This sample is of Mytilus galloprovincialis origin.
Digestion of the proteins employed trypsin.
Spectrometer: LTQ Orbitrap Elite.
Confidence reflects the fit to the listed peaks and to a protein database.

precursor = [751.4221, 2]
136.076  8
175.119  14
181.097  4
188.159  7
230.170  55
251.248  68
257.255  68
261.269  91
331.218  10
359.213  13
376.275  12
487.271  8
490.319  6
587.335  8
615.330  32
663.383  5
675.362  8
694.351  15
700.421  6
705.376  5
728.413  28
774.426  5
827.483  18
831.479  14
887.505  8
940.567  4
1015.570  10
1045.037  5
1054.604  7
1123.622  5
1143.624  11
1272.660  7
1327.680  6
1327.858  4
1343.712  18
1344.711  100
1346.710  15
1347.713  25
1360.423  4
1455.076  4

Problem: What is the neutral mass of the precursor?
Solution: Subtract 1.00728 from the m/z and multiply the result by 2: 1500.830 Da.

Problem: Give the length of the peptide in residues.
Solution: 10 amino acid residues.

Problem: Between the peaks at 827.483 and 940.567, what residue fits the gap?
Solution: The match is leucine or isoleucine (L/I): gap 113.084, residue mass 113.084.

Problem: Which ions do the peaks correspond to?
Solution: 175.119 is y1 +R | 675.362 is y5 | 774.426 is y6 +V | 887.505 is y7 +I | 1015.570 is y8 +Q | 1143.624 is y9 +Q | 359.213 is b1 +[+229.1629]-E | 487.271 is b2 +Q | 615.330 is b3 +Q | 728.413 is b4 +I | 827.483 is b5 +V | 940.567 is b6 +L | 1054.604 is b7 +N | 331.218 is a1 | 587.335 is a3 | 700.421 is a4 | 230.170 is whole tag

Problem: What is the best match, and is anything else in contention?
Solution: [+229.1629]-EQQIVLNC[+57.0215]IR - 0.99

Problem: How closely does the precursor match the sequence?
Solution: Using the theoretical m/z of 751.4215, one obtains an error of +0.7 ppm.

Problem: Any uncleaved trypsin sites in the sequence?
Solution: None present.

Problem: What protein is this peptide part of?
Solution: Protein HID1 (MGAL_10B078980, A0A8B6BQS7), residues 90 to 99; number of other genes with the same peptide: 1.

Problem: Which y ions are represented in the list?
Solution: y1, y5, y6, y7, y8 and y9.